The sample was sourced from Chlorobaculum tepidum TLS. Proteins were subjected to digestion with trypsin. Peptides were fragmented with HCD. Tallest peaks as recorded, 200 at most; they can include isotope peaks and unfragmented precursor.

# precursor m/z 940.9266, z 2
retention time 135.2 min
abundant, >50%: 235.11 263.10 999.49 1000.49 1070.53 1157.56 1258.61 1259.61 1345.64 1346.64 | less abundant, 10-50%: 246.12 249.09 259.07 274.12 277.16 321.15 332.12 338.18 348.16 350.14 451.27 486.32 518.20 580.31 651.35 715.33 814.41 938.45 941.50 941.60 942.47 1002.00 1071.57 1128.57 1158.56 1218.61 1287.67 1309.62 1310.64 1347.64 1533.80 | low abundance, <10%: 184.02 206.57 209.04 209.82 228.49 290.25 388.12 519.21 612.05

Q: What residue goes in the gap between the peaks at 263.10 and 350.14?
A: Measured gap 87.04 versus residue mass 87.03: a match to serine (S).

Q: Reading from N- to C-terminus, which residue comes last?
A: Arginine, written R.

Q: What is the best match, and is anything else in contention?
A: DFSWSTSAGQYAELYR
ID confidence: 0.99

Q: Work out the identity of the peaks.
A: 338.18 (y2), 451.27 (y3), 580.31 (y4), 651.35 (y5), 814.41 (y6), 999.49 (y8), 1070.53 (y9), 1157.56 (y10), 1258.61 (y11), 1345.64 (y12), 263.10 (b2), 350.14 (b3), 321.15 (y2-17), 332.12 (b3-18), 518.20 (b4-18), 235.11 (a2), 246.12 (int. SW-28), 274.12 (int. SW), 277.16 (int. LY), 1000.49 (y8 iso1), 1158.56 (y10 iso1), 1259.61 (y11 iso1), 1346.64 (y12 iso1), 1347.64 (y12 iso2)

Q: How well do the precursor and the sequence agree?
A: Calculation gives m/z 940.9261, hence an error of +0.5 ppm.